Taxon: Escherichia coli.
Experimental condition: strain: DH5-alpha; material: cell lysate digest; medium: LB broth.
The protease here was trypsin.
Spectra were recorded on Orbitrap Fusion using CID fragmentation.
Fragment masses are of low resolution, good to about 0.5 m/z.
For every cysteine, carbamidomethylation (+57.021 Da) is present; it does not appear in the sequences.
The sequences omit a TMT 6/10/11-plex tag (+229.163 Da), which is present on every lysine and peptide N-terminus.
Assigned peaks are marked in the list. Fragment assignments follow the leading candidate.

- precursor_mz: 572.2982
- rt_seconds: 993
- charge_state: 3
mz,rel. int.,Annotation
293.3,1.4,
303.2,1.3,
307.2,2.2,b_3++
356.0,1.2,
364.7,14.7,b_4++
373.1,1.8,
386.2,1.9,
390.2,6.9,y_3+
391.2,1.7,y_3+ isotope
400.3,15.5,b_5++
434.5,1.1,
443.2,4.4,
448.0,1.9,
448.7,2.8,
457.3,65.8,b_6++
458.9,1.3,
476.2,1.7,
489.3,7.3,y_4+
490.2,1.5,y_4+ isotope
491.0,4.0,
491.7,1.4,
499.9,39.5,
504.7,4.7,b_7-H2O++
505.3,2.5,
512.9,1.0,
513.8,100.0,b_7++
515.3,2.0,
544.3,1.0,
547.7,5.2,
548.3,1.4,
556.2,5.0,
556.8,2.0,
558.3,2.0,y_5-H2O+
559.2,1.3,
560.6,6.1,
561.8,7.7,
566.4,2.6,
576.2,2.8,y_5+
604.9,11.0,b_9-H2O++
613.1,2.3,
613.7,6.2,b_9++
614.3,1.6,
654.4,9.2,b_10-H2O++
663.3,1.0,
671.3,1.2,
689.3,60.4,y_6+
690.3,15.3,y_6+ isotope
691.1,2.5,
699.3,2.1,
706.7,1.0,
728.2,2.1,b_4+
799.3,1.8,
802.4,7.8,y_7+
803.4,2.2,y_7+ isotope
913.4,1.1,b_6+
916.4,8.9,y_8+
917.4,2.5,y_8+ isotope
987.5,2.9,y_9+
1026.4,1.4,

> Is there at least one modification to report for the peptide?
Modifications to report: none.

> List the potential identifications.
MDHDANIISVSQR - 0.99

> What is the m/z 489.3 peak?
m/z 489.3 is identified as y_4+, representing the last 4 residues (VSQR), charge 1+.

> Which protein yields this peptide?
Glycerol kinase (glpK, P0A6F4), residues 22 to 34.